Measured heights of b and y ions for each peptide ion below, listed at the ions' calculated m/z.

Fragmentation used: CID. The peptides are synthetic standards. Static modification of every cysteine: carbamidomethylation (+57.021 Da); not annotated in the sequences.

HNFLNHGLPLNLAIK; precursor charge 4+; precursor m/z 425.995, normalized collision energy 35
130.602 (1) = y(2)++
147.113 (6) = y(1)
166.121 (3) = y(3)++
200.092 (16) = b(3)++
222.663 (8) = y(4)++
252.109 (2) = b(2)
255.126 (1) = b(6)+++
256.634 (1) = b(4)++
260.197 (41) = y(2)
274.133 (1) = b(7)+++
279.684 (20) = y(5)++
331.234 (79) = y(3)
336.226 (1) = y(6)++
344.179 (50) = b(9)+++
359.226 (1) = y(10)+++
381.873 (17) = b(10)+++
382.185 (17) = b(6)++
384.753 (4) = y(7)++
397.240 (2) = y(11)+++
399.178 (2) = b(3)
419.888 (7) = b(11)+++
444.318 (53) = y(4)
457.582 (55) = b(12)+++
467.238 (98) = b(8)++
469.805 (2) = y(9)++
481.261 (20) = b(13)+++
483.957 (1) = y(13)+++
512.262 (2) = b(4)
515.765 (68) = b(9)++
518.956 (4) = b(14)+++
538.335 (5) = y(10)++
558.361 (57) = y(5)
572.307 (100) = b(10)++
595.356 (1) = y(11)++
626.305 (1) = b(5)
629.328 (83) = b(11)++
651.898 (1) = y(12)++
671.445 (1) = y(6)
685.870 (7) = b(12)++
721.389 (3) = b(13)++
768.498 (1) = y(7)
933.469 (1) = b(8)

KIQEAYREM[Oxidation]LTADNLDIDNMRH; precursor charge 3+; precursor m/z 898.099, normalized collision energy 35
279.134 (1) = y(4)++
312.178 (5) = y(2)
367.198 (1) = b(6)++
370.245 (2) = b(3)
393.190 (2) = y(6)++
443.218 (5) = y(3)
445.248 (3) = b(7)++
450.703 (3) = y(7)++
499.287 (6) = b(4)
507.245 (4) = y(8)++
509.769 (4) = b(8)++
557.261 (61) = y(4)
564.267 (15) = y(9)++
570.325 (6) = b(5)
583.287 (12) = b(9)++
621.780 (8) = y(10)++
639.829 (9) = b(10)++
657.299 (9) = y(11)++
672.288 (40) = y(5)
690.353 (18) = b(11)++
707.823 (11) = y(12)++
725.872 (18) = b(12)++
733.388 (10) = b(6)
764.365 (19) = y(13)++
783.385 (91) = b(13)++
785.372 (100) = y(6)
840.406 (46) = b(14)++
889.489 (25) = b(7)
900.399 (15) = y(7)
902.404 (2) = y(15)++
954.462 (55) = b(16)++
980.454 (11) = y(16)++
1011.004 (29) = b(17)++
1013.483 (28) = y(8)
1018.532 (9) = b(8)
1061.986 (22) = y(17)++
1068.518 (56) = b(18)++
1097.504 (33) = y(18)++
1125.539 (11) = b(19)++
1127.526 (65) = y(9)
1162.026 (31) = y(19)++
1165.567 (6) = b(9)
1191.059 (3) = b(20)++
1226.055 (60) = y(20)++
1242.553 (32) = y(10)
1269.110 (71) = b(21)++
1278.651 (15) = b(10)
1282.597 (42) = y(21)++
1313.590 (20) = y(11)
1379.699 (5) = b(11)
1414.638 (11) = y(12)
1450.736 (7) = b(12)
1527.722 (3) = y(13)
1565.763 (7) = b(13)
1674.757 (1) = y(14)
1907.917 (1) = b(16)

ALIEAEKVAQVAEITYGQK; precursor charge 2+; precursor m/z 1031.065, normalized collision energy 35
298.213 (1) = b(3)
332.193 (6) = y(3)
427.255 (3) = b(4)
463.271 (1) = b(9)++
495.256 (11) = y(4)
498.292 (4) = b(5)
504.772 (1) = y(9)++
527.301 (2) = b(10)++
576.835 (1) = b(11)++
596.304 (27) = y(5)
604.320 (1) = y(11)++
612.353 (3) = b(12)++
627.335 (14) = b(6)
653.854 (2) = y(12)++
676.875 (4) = b(13)++
709.388 (18) = y(6)
717.901 (8) = y(13)++
733.417 (5) = b(14)++
755.430 (9) = b(7)
782.422 (5) = y(14)++
783.940 (3) = b(15)++
817.941 (12) = y(15)++
838.430 (23) = y(7)
854.498 (44) = b(8)
865.472 (1) = b(16)++
882.462 (9) = y(16)++
893.983 (4) = b(17)++
909.468 (60) = y(8)
925.535 (26) = b(9)
958.012 (4) = b(18)++
995.546 (4) = y(18)++
1008.536 (39) = y(9)
1053.594 (9) = b(10)
1136.595 (30) = y(10)
1152.662 (24) = b(11)
1207.632 (100) = y(11)
1223.699 (13) = b(12)
1306.700 (57) = y(12)
1352.742 (12) = b(13)
1434.795 (21) = y(13)
1465.826 (22) = b(14)
1563.838 (10) = y(14)
1566.874 (9) = b(15)
1634.875 (4) = y(15)
1729.937 (3) = b(16)
1763.917 (2) = y(16)
1786.958 (2) = b(17)
1877.001 (1) = y(17)
1915.017 (1) = b(18)

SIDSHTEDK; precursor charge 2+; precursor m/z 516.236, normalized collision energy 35
147.113 (1) = y(1)
201.123 (13) = b(2)
262.140 (24) = y(2)
315.148 (2) = y(5)++
316.150 (7) = b(3)
321.148 (1) = b(6)++
358.664 (3) = y(6)++
385.669 (1) = b(7)++
391.182 (3) = y(3)
403.182 (2) = b(4)
416.178 (38) = y(7)++
472.720 (6) = y(8)++
492.230 (13) = y(4)
540.241 (4) = b(5)
629.289 (9) = y(5)
641.289 (5) = b(6)
716.321 (22) = y(6)
770.332 (29) = b(7)
831.348 (100) = y(7)
885.358 (15) = b(8)
944.432 (1) = y(8)

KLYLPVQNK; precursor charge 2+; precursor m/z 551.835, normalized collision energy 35
242.186 (17) = b(2)
261.156 (7) = y(2)
293.171 (1) = y(5)++
308.197 (1) = b(5)++
357.731 (1) = b(6)++
389.214 (9) = y(3)
405.250 (10) = b(3)
421.760 (2) = b(7)++
431.245 (3) = y(7)++
478.782 (10) = b(8)++
487.787 (42) = y(8)++
518.334 (56) = b(4)
585.336 (99) = y(5)
615.386 (3) = b(5)
698.420 (35) = y(6)
714.455 (12) = b(6)
842.513 (14) = b(7)
861.483 (80) = y(7)
956.556 (7) = b(8)
974.567 (100) = y(8)

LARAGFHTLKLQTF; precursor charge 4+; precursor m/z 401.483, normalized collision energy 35
166.086 (14) = y(1)
171.118 (1) = b(3)++
185.128 (3) = b(2)
206.637 (1) = b(4)++
235.148 (1) = b(5)++
251.810 (1) = b(7)+++
267.134 (6) = y(2)
285.493 (2) = b(8)+++
308.682 (1) = b(6)++
323.187 (2) = b(9)+++
329.859 (2) = y(8)+++
341.230 (1) = b(3)
365.886 (2) = b(10)+++
375.231 (1) = y(6)++
377.211 (11) = b(7)++
378.882 (4) = y(9)+++
395.193 (1) = y(3)
403.580 (1) = b(11)+++
412.267 (1) = b(4)
421.568 (1) = y(11)+++
425.755 (3) = y(7)++
427.735 (5) = b(8)++
446.266 (3) = b(12)+++
469.288 (2) = b(5)
484.277 (2) = b(9)++
497.281 (100) = y(13)+++
508.277 (3) = y(4)
548.325 (1) = b(10)++
596.330 (2) = y(10)++
604.867 (1) = b(11)++
616.357 (1) = b(6)
631.848 (1) = y(11)++
636.372 (5) = y(5)
668.896 (1) = b(12)++
709.899 (1) = y(12)++
719.420 (1) = b(13)++
749.456 (1) = y(6)
753.415 (1) = b(7)
850.503 (1) = y(7)
854.463 (1) = b(8)
967.547 (1) = b(9)

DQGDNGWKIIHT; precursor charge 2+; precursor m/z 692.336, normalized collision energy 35
244.093 (10) = b(2)
257.124 (28) = y(2)
301.114 (4) = b(3)
370.208 (10) = y(3)
399.237 (4) = y(6)++
416.141 (12) = b(4)
451.194 (1) = b(8)++
483.293 (18) = y(4)
484.769 (11) = y(8)++
530.184 (7) = b(5)
542.283 (5) = y(9)++
564.278 (4) = b(10)++
570.793 (34) = y(10)++
587.206 (7) = b(6)
611.388 (23) = y(5)
632.807 (100) = b(11)++
634.823 (89) = y(11)++
773.285 (14) = b(7)
797.467 (9) = y(6)
854.488 (15) = y(7)
901.380 (9) = b(8)
968.531 (28) = y(8)
1014.464 (23) = b(9)
1083.558 (4) = y(9)
1127.548 (71) = b(10)
1140.580 (19) = y(10)
1264.607 (1) = b(11)

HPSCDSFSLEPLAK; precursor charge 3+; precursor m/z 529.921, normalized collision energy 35
166.121 (1) = y(3)++
218.150 (3) = y(2)
235.119 (10) = b(2)
279.168 (1) = y(5)++
299.108 (2) = b(5)++
322.151 (2) = b(3)
331.234 (2) = y(3)
335.710 (25) = y(6)++
342.624 (19) = b(6)++
379.226 (78) = y(7)++
416.158 (31) = b(7)++
428.287 (51) = y(4)
452.761 (49) = y(8)++
459.674 (81) = b(8)++
482.182 (2) = b(4)
496.277 (6) = y(9)++
516.216 (50) = b(9)++
557.329 (100) = y(5)
580.737 (41) = b(10)++
597.209 (11) = b(5)
629.264 (2) = b(11)++
670.413 (65) = y(6)
677.321 (11) = y(12)++
684.241 (42) = b(6)
685.806 (16) = b(12)++
721.324 (35) = b(13)++
725.848 (2) = y(13)++
757.445 (97) = y(7)
831.309 (43) = b(7)
904.514 (10) = y(8)
918.341 (15) = b(8)
991.546 (1) = y(9)
1031.425 (1) = b(9)
1160.468 (1) = b(10)

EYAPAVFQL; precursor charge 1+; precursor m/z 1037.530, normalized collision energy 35
293.113 (1) = b(2)
364.150 (1) = b(3)
407.229 (4) = y(3)
461.203 (1) = b(4)
506.297 (2) = y(4)
532.240 (3) = b(5)
577.334 (1) = y(5)
631.309 (30) = b(6)
674.387 (100) = y(6)
745.424 (27) = y(7)
778.377 (28) = b(7)
906.436 (33) = b(8)
908.488 (1) = y(8)

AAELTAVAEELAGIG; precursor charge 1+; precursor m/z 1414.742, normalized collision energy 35
557.293 (1) = b(6)
656.361 (1) = b(7)
727.398 (1) = b(8)
759.388 (1) = y(8)
856.441 (1) = b(9)
929.494 (1) = y(10)
985.484 (2) = b(10)
1030.542 (1) = y(11)
1098.568 (7) = b(11)
1169.605 (15) = b(12)
1226.626 (30) = b(13)
1339.710 (100) = b(14)
1343.705 (1) = y(14)

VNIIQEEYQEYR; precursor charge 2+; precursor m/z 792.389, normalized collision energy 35
214.119 (1) = b(2)
327.203 (34) = b(3)
338.182 (21) = y(2)
440.287 (26) = b(4)
444.198 (1) = y(6)++
467.225 (28) = y(3)
568.345 (17) = b(5)
572.749 (4) = y(8)++
595.283 (36) = y(4)
629.291 (5) = y(9)++
685.833 (14) = y(10)++
697.388 (18) = b(6)
742.854 (4) = y(11)++
758.347 (42) = y(5)
826.430 (16) = b(7)
887.389 (42) = y(6)
989.494 (19) = b(8)
1016.432 (73) = y(7)
1117.552 (16) = b(9)
1144.491 (100) = y(8)
1246.595 (19) = b(10)
1257.575 (49) = y(9)
1370.659 (12) = y(10)
1409.658 (9) = b(11)
1484.702 (1) = y(11)

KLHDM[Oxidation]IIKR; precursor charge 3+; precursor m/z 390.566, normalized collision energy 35
152.111 (1) = y(2)++
175.119 (14) = y(1)
190.126 (1) = b(3)++
208.653 (4) = y(3)++
242.186 (4) = b(2)
247.640 (2) = b(4)++
265.195 (3) = y(4)++
303.214 (11) = y(2)
321.157 (3) = b(5)++
338.712 (49) = y(5)++
379.245 (90) = b(3)
396.226 (4) = y(6)++
416.298 (20) = y(3)
434.241 (6) = b(7)++
464.755 (85) = y(7)++
494.272 (18) = b(4)
498.289 (6) = b(8)++
521.297 (100) = y(8)++
529.382 (8) = y(4)
641.308 (1) = b(5)
676.417 (2) = y(5)
754.392 (3) = b(6)
791.444 (2) = y(6)
867.476 (1) = b(7)

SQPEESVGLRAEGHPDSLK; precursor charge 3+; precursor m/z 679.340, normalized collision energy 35
216.098 (4) = b(2)
260.197 (1) = y(2)
280.158 (1) = y(5)++
313.151 (1) = b(3)
347.229 (1) = y(3)
377.198 (1) = y(7)++
442.193 (1) = b(4)
462.256 (1) = y(4)
477.238 (1) = y(9)++
542.275 (1) = b(10)++
555.289 (1) = y(10)++
559.309 (1) = y(5)
571.236 (1) = b(5)
577.794 (1) = b(11)++
611.831 (1) = y(11)++
640.341 (2) = y(12)++
642.315 (1) = b(12)++
658.268 (1) = b(6)
670.826 (4) = b(13)++
689.875 (1) = y(13)++
696.367 (1) = y(6)
733.392 (1) = y(14)++
739.355 (1) = b(14)++
753.389 (1) = y(7)
757.336 (1) = b(7)
787.882 (1) = b(15)++
797.913 (2) = y(15)++
814.358 (1) = b(8)
845.395 (1) = b(16)++
862.434 (1) = y(16)++
882.432 (1) = y(8)
910.961 (100) = y(17)++
927.442 (1) = b(9)
945.453 (1) = b(18)++
953.469 (1) = y(9)
974.990 (1) = y(18)++
1083.543 (1) = b(10)
1109.570 (1) = y(10)
1154.580 (1) = b(11)
1279.675 (1) = y(12)
1283.623 (1) = b(12)
1340.644 (1) = b(13)
1477.703 (1) = b(14)

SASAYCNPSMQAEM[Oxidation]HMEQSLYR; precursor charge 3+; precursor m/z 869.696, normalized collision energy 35
246.108 (1) = b(3)
317.146 (1) = b(4)
338.182 (1) = y(2)
398.203 (1) = y(6)++
451.266 (1) = y(3)
480.209 (4) = b(5)
532.253 (1) = y(8)++
538.298 (1) = y(4)
640.240 (3) = b(6)
666.357 (2) = y(5)
670.292 (2) = y(10)++
705.811 (7) = y(11)++
754.282 (3) = b(7)
769.840 (5) = y(12)++
795.400 (4) = y(6)
835.360 (5) = y(13)++
841.324 (6) = b(15)++
851.335 (12) = b(8)
878.876 (3) = y(14)++
906.844 (1) = b(16)++
926.440 (1) = y(7)
927.403 (59) = y(15)++
938.367 (1) = b(9)
971.365 (2) = b(17)++
984.424 (49) = y(16)++
1035.395 (1) = b(18)++
1063.499 (1) = y(8)
1064.439 (100) = y(17)++
1069.408 (1) = b(10)
1078.911 (1) = b(19)++
1135.453 (1) = b(20)++
1145.971 (74) = y(18)++
1181.490 (24) = y(19)++
1197.466 (1) = b(11)
1210.534 (1) = y(9)
1216.984 (2) = b(21)++
1225.006 (23) = y(20)++
1260.524 (1) = y(21)++
1268.503 (1) = b(12)
1339.577 (1) = y(10)
1397.546 (1) = b(13)
1410.614 (1) = y(11)
1544.581 (1) = b(14)
1669.713 (1) = y(13)